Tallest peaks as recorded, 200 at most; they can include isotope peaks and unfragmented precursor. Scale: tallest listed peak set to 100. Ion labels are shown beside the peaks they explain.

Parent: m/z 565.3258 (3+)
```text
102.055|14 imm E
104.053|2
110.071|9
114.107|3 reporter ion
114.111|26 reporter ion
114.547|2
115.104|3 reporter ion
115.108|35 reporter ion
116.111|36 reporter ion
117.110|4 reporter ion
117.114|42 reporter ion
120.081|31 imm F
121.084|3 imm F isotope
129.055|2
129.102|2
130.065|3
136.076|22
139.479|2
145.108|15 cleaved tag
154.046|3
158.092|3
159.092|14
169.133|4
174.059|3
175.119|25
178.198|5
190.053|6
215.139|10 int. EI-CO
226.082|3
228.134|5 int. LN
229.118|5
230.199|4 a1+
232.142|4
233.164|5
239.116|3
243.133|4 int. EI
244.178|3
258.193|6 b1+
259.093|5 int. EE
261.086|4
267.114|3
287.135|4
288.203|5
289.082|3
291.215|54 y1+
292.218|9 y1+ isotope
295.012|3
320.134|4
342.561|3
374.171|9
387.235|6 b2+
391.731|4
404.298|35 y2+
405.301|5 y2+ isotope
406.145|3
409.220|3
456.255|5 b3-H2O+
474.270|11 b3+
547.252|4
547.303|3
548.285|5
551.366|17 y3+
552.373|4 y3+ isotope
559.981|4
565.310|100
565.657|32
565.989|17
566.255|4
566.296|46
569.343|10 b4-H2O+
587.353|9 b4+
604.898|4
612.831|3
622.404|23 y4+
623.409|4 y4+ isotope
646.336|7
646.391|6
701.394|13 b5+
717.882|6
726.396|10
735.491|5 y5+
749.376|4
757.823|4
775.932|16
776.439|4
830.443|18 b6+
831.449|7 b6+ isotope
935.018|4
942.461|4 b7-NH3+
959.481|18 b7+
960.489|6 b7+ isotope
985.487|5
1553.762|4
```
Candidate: (+144.10)-IESLNEEIAFLK(+144.10)
Probability: 99%
Calculated mass: 1692.9542 Da; Precursor mass error: +0.8 ppm; Share of listed intensity explained: 52%; Backbone bonds with an ion: 11 of 11; Order not fixed by the main ion series: none

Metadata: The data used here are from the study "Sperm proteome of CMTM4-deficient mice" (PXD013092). Sample organism: Mus musculus. The sample: material: sperm; itraq mix: Cmtm4 knockout and wild type. Proteins were cut into peptides with trypsin. What were the spectra measured on? Q Exactive.